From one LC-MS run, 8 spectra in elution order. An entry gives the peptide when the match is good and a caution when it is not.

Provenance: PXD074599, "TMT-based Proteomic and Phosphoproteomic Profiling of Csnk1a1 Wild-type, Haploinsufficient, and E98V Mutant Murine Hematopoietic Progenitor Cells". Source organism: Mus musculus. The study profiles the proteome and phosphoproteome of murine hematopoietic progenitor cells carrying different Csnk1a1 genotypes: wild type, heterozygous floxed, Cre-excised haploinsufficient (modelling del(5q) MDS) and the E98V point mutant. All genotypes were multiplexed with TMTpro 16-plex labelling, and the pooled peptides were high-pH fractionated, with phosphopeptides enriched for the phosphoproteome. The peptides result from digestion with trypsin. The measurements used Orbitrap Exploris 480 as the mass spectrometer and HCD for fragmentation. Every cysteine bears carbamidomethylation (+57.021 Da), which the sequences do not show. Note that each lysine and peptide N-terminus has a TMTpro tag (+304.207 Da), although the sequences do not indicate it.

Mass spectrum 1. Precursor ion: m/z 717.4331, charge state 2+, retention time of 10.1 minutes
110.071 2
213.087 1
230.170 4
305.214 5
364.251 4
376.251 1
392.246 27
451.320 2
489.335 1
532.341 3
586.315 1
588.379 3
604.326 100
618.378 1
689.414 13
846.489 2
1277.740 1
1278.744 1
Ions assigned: y(1)+ = 451.320 | y(2)+ = 588.379 | b(1)+ = 376.251 | b(2)+ = 489.335 | b(3)+ = 618.378 | b(5)+ = 846.489 | imm H = 110.071 | tag ion = 305.214
Candidates:
1. ALELDHK | 0.80
2. ALEDLHK | 0.10
The evidence is split between these peptides.

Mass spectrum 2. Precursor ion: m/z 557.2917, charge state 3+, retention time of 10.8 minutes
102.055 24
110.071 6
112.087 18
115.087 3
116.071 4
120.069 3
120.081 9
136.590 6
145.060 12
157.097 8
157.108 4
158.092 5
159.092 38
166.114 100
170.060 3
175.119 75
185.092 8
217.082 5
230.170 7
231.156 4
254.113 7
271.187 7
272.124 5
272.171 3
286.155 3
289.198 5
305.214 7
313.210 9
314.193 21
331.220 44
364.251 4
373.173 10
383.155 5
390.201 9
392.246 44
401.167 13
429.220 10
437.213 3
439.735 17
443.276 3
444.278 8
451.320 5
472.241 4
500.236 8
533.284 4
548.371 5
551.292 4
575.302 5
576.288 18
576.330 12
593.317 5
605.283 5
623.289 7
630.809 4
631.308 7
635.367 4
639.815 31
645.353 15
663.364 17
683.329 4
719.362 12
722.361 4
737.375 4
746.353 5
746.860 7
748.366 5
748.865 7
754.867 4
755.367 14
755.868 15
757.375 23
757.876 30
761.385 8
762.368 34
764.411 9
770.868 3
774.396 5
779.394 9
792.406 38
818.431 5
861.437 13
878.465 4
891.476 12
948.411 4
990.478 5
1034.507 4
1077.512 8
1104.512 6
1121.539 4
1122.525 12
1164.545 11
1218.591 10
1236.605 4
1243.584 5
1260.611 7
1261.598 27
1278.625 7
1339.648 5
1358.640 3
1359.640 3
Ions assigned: y(1)+ = 175.119 | y(2)+ = 331.220 | y(2)++ = 166.114 | y(4)+ = 593.317 | y(5)+ = 779.394 | y(5)++ = 390.201 | y(6)+ = 878.465 | y(6)++ = 439.735 | y(10)+ = 1278.625 | y(10)++ = 639.815 | b(1)+ = 392.246 | b(3)+ = 576.330 | b(4)+ = 663.364 | b(5)+ = 792.406 | b(6)+ = 891.476 | b(9)+ = 1339.648 | y(1)-H2O+ = 157.108 | y(1)-NH3+ = 158.092 | y(2)-H2O+ = 313.210 | y(2)-NH3+ = 314.193 | y(3)-NH3+ = 429.220 | y(4)-H2O+ = 575.302 | y(4)-NH3+ = 576.288 | y(5)-H2O+ = 761.385 | y(5)-NH3+ = 762.368 | y(6)-NH3+ = 861.437 | y(7)-NH3+ = 990.478 | y(8)-NH3+ = 1077.512 | y(9)-NH3+ = 1164.545 | y(10)-H2O+ = 1260.611 | y(10)-NH3+ = 1261.598 | y(10)-H2O++ = 630.809 | b(4)-H2O+ = 645.353 | b(5)-H2O+ = 774.396 | a(1)+ = 364.251 | a(4)+ = 635.367 | a(5)+ = 764.411 | p-H2O+++ = 551.292 | int PS-CO = 157.097 | int PS = 185.092 | int SE = 217.082 | int PSS-H2O = 254.113 | int PSS = 272.124 | int VW = 286.155 | int PSSE = 401.167 | int PSSEV = 500.236 | int WFDR = 605.283 | imm E = 102.055 | imm R-NH3 = 112.087 | imm F = 120.081 | imm W = 159.092 | tag ion = 305.214
Candidates:
1. SPSSEVWFDRR | 0.99
PTMs: only the fixed ones
Chemical formula: C68[13C]7H113N19[15N]2O22
Error: -0.7 ppm
Backbone bonds with an ion: 8 of 10
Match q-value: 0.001
Protein: Serine/threonine-protein kinase mTOR (Mtor, Q9JLN9)
Taxon: Mus musculus

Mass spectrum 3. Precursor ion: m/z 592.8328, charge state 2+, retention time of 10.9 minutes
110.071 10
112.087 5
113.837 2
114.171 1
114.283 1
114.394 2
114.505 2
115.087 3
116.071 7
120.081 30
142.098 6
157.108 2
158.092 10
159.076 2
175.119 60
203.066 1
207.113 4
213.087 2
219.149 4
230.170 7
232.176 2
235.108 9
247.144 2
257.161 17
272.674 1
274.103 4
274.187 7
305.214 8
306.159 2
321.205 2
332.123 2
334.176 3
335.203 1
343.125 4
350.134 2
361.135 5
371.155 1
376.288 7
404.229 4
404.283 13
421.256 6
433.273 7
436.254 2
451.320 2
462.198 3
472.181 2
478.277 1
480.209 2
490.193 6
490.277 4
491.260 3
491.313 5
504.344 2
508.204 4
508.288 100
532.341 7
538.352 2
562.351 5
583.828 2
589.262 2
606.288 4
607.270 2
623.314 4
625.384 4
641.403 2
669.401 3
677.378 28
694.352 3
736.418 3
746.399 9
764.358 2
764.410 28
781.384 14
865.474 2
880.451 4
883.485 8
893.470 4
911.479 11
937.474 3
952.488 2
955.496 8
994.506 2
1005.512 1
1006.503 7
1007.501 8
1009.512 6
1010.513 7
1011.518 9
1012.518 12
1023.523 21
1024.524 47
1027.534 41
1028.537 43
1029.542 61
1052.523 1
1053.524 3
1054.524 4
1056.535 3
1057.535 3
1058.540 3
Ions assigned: y(1)+ = 175.119 | y(2)+ = 274.187 | y(3)+ = 421.256 | y(4)+ = 508.288 | y(5)+ = 623.314 | y(6)+ = 694.352 | y(7)+ = 781.384 | b(1)+ = 404.283 | b(2)+ = 491.313 | b(3)+ = 562.351 | b(4)+ = 677.378 | b(5)+ = 764.410 | b(6)+ = 911.479 | y(1)-H2O+ = 157.108 | y(1)-NH3+ = 158.092 | y(2)-NH3+ = 257.161 | y(3)-NH3+ = 404.229 | y(4)-H2O+ = 490.277 | y(4)-NH3+ = 491.260 | y(5)-NH3+ = 606.288 | y(7)-NH3+ = 764.358 | b(5)-H2O+ = 746.399 | b(6)-H2O+ = 893.470 | a(1)+ = 376.288 | a(5)+ = 736.418 | a(6)+ = 883.485 | p-H2O++ = 583.828 | int SA = 159.076 | int DS = 203.066 | int SF-CO = 207.113 | int FV-CO = 219.149 | int SF = 235.108 | int FV = 247.144 | int SAD = 274.103 | int DSF-H2O = 332.123 | int SFV = 334.176 | int DSF = 350.134 | int SADS = 361.135 | imm R-NH3 = 112.087 | imm F = 120.081 | tag ion = 305.214
Candidates:
1. VSADSFVR | 0.99
PTMs: only the fixed ones
Chemical formula: C46[13C]7H86N12[15N]2O16
Error: -1.0 ppm
Backbone bonds with an ion: 7 of 7
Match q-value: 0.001
Protein: DNA replication complex GINS protein PSF2 (Gins2, Q9D600)
Taxon: Mus musculus

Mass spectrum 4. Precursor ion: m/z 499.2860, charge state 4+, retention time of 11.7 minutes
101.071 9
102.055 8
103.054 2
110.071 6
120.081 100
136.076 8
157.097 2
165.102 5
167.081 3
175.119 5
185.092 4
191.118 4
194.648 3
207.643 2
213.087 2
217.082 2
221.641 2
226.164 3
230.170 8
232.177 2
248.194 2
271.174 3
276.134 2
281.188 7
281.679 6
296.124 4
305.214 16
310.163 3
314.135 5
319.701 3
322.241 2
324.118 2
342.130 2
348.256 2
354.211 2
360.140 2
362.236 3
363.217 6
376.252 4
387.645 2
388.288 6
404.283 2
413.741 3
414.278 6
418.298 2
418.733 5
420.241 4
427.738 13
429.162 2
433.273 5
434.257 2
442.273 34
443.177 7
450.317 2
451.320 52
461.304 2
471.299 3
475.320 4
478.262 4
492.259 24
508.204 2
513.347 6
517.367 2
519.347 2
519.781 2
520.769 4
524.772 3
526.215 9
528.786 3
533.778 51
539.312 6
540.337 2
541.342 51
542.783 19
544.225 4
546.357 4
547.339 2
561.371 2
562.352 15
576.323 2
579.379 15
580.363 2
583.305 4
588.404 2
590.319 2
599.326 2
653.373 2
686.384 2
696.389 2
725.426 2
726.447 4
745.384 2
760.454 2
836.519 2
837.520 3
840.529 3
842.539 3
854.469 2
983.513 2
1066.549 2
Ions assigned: y(1)+ = 451.320 | y(1)++ = 226.164 | y(2)+ = 579.379 | y(3)+ = 726.447 | b(1)+ = 442.273 | b(1)++ = 221.641 | b(2)+ = 541.342 | b(2)++ = 271.174 | b(3)++ = 319.701 | b(4)+ = 725.426 | b(4)++ = 363.217 | b(5)+ = 854.469 | b(5)++ = 427.738 | b(6)+ = 983.513 | b(6)++ = 492.259 | b(7)++ = 542.783 | b(8)++ = 599.326 | y(2)-H2O+ = 561.371 | y(2)-NH3+ = 562.352 | y(2)-NH3++ = 281.679 | b(4)-H2O++ = 354.211 | b(5)-H2O++ = 418.733 | b(7)-H2O+ = 1066.549 | b(7)-H2O++ = 533.778 | b(8)-H2O++ = 590.319 | a(1)+ = 414.278 | a(2)+ = 513.347 | int PS-CO = 157.097 | int PS-H2O = 167.081 | int PS = 185.092 | int SE = 217.082 | int FQ = 276.134 | int PSE-H2O = 296.124 | int PSE = 314.135 | int EET-H2O = 342.130 | int EET = 360.140 | int PSEE = 443.177 | int PSEET = 544.225 | imm Q = 101.071 | imm E = 102.055 | imm H = 110.071 | imm F = 120.081 | tag ion = 305.214
Candidates:
1. HVPSEETLAFQK | 0.99
PTMs: only the fixed ones
Chemical formula: C78[13C]14H146N18[15N]4O26
Error: +1.0 ppm
Backbone bonds with an ion: 11 of 11
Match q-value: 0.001
Protein: Phosphatidylinositol 4,5-bisphosphate 3-kinase catalytic subunit gamma isoform (Pik3cg, Q9JHG7)
Taxon: Mus musculus

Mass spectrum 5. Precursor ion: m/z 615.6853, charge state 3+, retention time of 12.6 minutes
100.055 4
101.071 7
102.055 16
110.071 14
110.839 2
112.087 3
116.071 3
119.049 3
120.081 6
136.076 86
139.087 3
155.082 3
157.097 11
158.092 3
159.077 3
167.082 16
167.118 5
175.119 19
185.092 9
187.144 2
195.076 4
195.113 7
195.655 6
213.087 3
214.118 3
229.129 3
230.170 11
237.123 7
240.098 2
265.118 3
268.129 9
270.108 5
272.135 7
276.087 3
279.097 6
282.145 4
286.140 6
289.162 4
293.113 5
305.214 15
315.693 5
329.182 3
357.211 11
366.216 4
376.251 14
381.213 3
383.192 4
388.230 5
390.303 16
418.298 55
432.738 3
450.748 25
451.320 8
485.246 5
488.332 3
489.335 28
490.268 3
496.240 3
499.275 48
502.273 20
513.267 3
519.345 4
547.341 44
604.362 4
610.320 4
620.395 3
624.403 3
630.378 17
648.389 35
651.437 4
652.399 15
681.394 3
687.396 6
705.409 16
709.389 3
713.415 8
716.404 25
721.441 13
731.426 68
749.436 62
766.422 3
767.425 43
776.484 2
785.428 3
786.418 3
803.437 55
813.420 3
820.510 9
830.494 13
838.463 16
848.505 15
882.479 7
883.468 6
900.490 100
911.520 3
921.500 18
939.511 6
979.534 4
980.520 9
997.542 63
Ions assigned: y(1)+ = 175.119 | y(2)+ = 289.162 | y(3)+ = 388.230 | y(4)+ = 502.273 | y(6)+ = 716.404 | y(7)+ = 803.437 | y(8)+ = 900.490 | y(8)++ = 450.748 | y(9)+ = 997.542 | y(9)++ = 499.275 | b(1)+ = 418.298 | b(2)+ = 547.341 | b(3)+ = 648.389 | b(4)+ = 749.436 | b(5)+ = 848.505 | y(1)-NH3+ = 158.092 | y(2)-NH3+ = 272.135 | y(4)-NH3+ = 485.246 | y(7)-H2O+ = 785.428 | y(7)-NH3+ = 786.418 | y(8)-H2O+ = 882.479 | y(8)-NH3+ = 883.468 | y(9)-H2O+ = 979.534 | y(9)-NH3+ = 980.520 | y(9)-H2O++ = 490.268 | b(3)-H2O+ = 630.378 | b(4)-H2O+ = 731.426 | b(5)-H2O+ = 830.494 | a(1)+ = 390.303 | a(2)+ = 519.345 | a(3)+ = 620.395 | a(4)+ = 721.441 | a(5)+ = 820.510 | int PS-CO = 157.097 | int PS-H2O = 167.082 | int PP-CO = 167.118 | int PS = 185.092 | int PP = 195.113 | int NV = 214.118 | int PST-H2O = 268.129 | int PPS = 282.145 | int PST = 286.140 | int TIN = 329.182 | int VPPS = 381.213 | int PPST = 383.192 | int PSTIN = 513.267 | int PPSTIN = 610.320 | imm E = 102.055 | imm R-NH3 = 112.087 | tag ion = 305.214
Candidates:
1. IETTVPPSTINVNR | 0.99
PTMs: only the fixed ones
Chemical formula: C74[13C]7H138N20[15N]2O26
Error: +0.7 ppm
Backbone bonds with an ion: 12 of 13
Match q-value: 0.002
Protein: DNA (cytosine-5)-methyltransferase 1 (Dnmt1, P13864)
Taxon: Mus musculus

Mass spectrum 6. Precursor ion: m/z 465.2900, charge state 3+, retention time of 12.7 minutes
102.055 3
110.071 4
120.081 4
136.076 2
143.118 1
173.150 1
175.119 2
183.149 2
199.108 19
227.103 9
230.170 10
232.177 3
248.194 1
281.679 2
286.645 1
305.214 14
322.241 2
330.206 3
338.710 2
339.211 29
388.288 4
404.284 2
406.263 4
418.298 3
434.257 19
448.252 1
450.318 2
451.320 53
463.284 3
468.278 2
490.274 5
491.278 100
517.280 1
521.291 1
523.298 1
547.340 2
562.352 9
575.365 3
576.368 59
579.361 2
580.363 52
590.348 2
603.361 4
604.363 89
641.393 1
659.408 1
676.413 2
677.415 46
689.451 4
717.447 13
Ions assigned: y(1)+ = 451.320 | y(2)+ = 580.363 | y(3)+ = 677.415 | y(3)++ = 339.211 | b(1)+ = 434.257 | b(2)+ = 491.278 | b(3)+ = 604.363 | b(4)+ = 717.447 | y(2)-H2O+ = 562.352 | y(2)-H2O++ = 281.679 | y(3)-H2O+ = 659.408 | y(3)-H2O++ = 330.206 | a(1)+ = 406.263 | a(2)+ = 463.284 | a(3)+ = 576.368 | a(4)+ = 689.451 | int PE-CO = 199.108 | int PE = 227.103 | imm E = 102.055 | tag ion = 305.214
Candidates:
1. EGILPEK | 0.95
PTMs: only the fixed ones
Chemical formula: C51[13C]14H110N10[15N]4O18
Error: +0.6 ppm
Backbone bonds with an ion: 6 of 6
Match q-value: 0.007
Protein: Alpha-endosulfine (Ensa, P60840)
Taxon: Mus musculus

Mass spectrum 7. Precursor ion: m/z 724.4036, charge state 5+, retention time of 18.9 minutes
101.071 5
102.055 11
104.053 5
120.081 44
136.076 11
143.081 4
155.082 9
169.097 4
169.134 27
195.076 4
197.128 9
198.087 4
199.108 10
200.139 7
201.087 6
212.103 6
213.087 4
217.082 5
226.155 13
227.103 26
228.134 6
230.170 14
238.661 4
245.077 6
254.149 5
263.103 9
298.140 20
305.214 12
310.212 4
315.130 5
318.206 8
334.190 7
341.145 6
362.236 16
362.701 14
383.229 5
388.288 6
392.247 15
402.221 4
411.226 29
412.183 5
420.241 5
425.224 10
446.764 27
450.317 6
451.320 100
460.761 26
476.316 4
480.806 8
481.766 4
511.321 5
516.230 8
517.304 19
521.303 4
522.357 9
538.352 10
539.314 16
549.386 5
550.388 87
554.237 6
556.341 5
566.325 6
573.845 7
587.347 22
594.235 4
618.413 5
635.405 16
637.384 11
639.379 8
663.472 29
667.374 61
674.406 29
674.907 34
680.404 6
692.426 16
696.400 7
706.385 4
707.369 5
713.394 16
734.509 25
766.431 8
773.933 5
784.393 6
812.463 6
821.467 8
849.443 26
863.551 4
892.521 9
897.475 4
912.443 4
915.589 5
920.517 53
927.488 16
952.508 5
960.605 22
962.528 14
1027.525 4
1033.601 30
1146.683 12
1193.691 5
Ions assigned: y(1)+ = 451.320 | y(2)+ = 550.388 | y(3)+ = 663.472 | y(4)+ = 734.509 | y(5)+ = 863.551 | y(6)+ = 960.605 | y(6)++ = 480.806 | b(1)+ = 392.247 | b(2)+ = 539.314 | b(3)+ = 667.374 | b(6)+ = 920.517 | b(7)+ = 1033.601 | b(8)+ = 1146.683 | b(2)-H2O+ = 521.303 | b(4)-H2O+ = 706.385 | b(4)-NH3+ = 707.369 | a(2)+ = 511.321 | a(3)+ = 639.379 | a(6)+ = 892.521 | int AA = 143.081 | int GP = 155.082 | int PV-CO = 169.134 | int PV = 197.128 | int PE-CO = 199.108 | int NI-CO = 200.139 | int AE = 201.087 | int NP = 212.103 | int ED-CO = 217.082 | int PE = 227.103 | int NI = 228.134 | int ED = 245.077 | int GPV = 254.149 | int PEA = 298.140 | int PVL = 310.212 | int AEN = 315.130 | int ENP = 341.145 | int PEAI = 411.226 | int AENP = 412.183 | imm Q = 101.071 | imm E = 102.055 | imm F = 120.081 | tag ion = 305.214
Candidates:
1. SFQGPVLIGSAQGGVNIEDVAAENPEAIVK | 0.90
PTMs: only the fixed ones
Chemical formula: C148[13C]14H263N37[15N]4O51
Error: +6.0 ppm
Backbone bonds with an ion: 12 of 29
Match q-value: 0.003
Protein: Succinate--CoA ligase [ADP-forming] subunit beta, mitochondrial (Sucla2, Q9Z2I9)
Taxon: Mus musculus

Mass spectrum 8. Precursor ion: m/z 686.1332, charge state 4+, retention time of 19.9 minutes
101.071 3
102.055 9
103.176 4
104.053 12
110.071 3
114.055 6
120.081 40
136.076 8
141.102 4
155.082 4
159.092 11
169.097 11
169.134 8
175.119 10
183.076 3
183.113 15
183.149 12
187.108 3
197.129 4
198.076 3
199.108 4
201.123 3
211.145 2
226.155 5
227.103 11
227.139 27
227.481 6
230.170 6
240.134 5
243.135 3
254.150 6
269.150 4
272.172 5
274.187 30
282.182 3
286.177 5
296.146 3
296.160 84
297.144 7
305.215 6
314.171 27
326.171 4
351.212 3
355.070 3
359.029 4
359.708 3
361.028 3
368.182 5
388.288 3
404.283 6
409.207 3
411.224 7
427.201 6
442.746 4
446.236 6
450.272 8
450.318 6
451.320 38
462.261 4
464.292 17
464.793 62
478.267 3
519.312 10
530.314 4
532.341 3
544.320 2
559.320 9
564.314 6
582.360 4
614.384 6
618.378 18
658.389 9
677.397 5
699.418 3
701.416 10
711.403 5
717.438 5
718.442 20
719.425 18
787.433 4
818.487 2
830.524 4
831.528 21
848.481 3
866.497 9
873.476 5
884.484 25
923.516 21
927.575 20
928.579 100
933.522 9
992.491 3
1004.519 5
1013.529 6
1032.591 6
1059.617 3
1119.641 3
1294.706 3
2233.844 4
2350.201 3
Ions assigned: y(1)+ = 175.119 | y(2)+ = 274.187 | y(4)+ = 446.236 | y(5)+ = 559.320 | y(6)+ = 658.389 | y(7)+ = 787.433 | y(8)+ = 884.484 | y(8)++ = 442.746 | y(9)+ = 1013.529 | y(12)+ = 1294.706 | b(1)+ = 404.283 | b(2)+ = 519.312 | b(3)+ = 618.378 | b(4)+ = 719.425 | b(5)+ = 866.497 | b(6)+ = 923.516 | b(8)+ = 1119.641 | b(4)-H2O+ = 701.416 | b(5)-H2O+ = 848.481 | int AAP = 240.134 | int GPV = 254.150 | int PAL = 282.182 | int VVS = 286.177 | int ALE-H2O = 296.160 | int ALE = 314.171 | int PEV = 326.171 | int PALE = 411.224 | imm E = 102.055 | imm F = 120.081 | tag ion = 305.215
Candidates:
1. VDVTFGPVVSAAPALEPEVLGDVR | 0.99
PTMs: only the fixed ones
Chemical formula: C118[13C]7H202N28[15N]2O38
Error: +2.4 ppm
Backbone bonds with an ion: 16 of 23
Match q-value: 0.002
Protein: HAUS augmin-like complex subunit 5 (Haus5, Q9D786)
Taxon: Mus musculus